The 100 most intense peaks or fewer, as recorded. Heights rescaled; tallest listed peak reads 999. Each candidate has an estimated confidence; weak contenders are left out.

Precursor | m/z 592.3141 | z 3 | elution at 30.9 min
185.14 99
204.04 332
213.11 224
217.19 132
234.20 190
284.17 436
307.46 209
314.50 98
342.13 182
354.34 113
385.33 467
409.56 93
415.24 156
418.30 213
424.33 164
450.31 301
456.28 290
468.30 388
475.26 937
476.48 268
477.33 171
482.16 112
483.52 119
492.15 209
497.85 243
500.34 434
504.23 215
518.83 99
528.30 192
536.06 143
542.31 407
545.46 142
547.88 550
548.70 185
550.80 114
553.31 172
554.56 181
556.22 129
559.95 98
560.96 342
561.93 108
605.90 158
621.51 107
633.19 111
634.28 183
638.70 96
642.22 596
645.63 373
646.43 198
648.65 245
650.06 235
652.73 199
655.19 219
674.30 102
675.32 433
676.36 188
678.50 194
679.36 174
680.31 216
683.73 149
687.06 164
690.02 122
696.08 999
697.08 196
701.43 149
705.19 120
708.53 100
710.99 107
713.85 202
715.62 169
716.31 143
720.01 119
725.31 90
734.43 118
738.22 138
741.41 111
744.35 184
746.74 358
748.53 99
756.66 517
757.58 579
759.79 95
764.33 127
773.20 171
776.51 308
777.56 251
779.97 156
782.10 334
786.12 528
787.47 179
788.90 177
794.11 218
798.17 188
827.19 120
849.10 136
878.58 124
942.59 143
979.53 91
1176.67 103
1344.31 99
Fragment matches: 418.30 = y_4+, 475.26 = y_5+, 675.32 = y_7+, 776.51 = y_8+, 424.33 = y_9++, 645.63 = y_13++, 696.08 = y_14++, 746.74 = y_15++, 782.10 = y_16++, 213.11 = b_2+, 284.17 = b_3+, 385.33 = b_4+, 642.22 = b_7+, 500.34 = b_10++, 550.80 = b_11++, 757.58 = b_16++, 468.30 = b_5-H2O+, 725.31 = b_8-H2O+, 185.14 = a_2+, 676.36 = y_7+ isotope
ID: DPATTGVTK[Carbamidomethyl]ATTVGGVSR [favoured]
Observed mass: 1773.920 Da

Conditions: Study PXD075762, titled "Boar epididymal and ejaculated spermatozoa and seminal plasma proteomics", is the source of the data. This one is from Sus scrofa domesticus. Experimental condition: strain: Pietrain; material: ejaculated spermatozoa; health: mature fertile; fraction: gel band 16; extract: SDS extraction, SDS-PAGE in-gel tryptic digest. Proteolysis was carried out with trypsin. Acquired on LTQ Orbitrap Velos with CID. The fragment scans are low resolution (about ±0.5 m/z).